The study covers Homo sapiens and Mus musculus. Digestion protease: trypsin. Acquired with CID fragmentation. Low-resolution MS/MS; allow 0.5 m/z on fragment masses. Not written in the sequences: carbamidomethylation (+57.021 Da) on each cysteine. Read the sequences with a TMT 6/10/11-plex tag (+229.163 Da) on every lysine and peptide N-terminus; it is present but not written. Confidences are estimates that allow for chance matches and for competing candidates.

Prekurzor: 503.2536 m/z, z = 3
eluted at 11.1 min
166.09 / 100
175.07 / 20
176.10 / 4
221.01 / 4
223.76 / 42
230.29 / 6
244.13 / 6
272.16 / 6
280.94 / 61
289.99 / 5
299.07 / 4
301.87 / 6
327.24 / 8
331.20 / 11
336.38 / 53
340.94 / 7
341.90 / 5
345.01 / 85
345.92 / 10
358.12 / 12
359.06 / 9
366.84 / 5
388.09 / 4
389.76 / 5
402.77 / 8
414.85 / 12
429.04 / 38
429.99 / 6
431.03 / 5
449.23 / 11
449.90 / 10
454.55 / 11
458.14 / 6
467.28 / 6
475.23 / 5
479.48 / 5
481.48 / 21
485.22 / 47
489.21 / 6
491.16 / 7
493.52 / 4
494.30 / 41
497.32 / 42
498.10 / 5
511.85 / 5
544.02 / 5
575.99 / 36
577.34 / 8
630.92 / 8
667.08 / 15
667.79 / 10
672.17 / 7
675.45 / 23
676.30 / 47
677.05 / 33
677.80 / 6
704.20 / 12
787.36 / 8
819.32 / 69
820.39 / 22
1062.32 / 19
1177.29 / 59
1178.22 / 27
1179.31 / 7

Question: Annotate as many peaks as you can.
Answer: 166.09 y2++, 175.07 y1, 223.76 y3++, 280.94 y4++, 331.20 y2, 345.01 y5++, 358.12 b1, 402.77 y6++, 429.04 b2, 429.99 b2 13C, 497.32 precursor-H2O+++, 544.02 y4-NH3, 575.99 y9++ or b3, 667.08 b9++, 672.17 y5-NH3, 704.20 b4, 819.32 b5, 820.39 b5 13C, 1062.32 b7, 1177.29 b8, 1178.22 b8 13C

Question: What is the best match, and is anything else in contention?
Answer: QAFQDQDDRR
Match probability: 0.99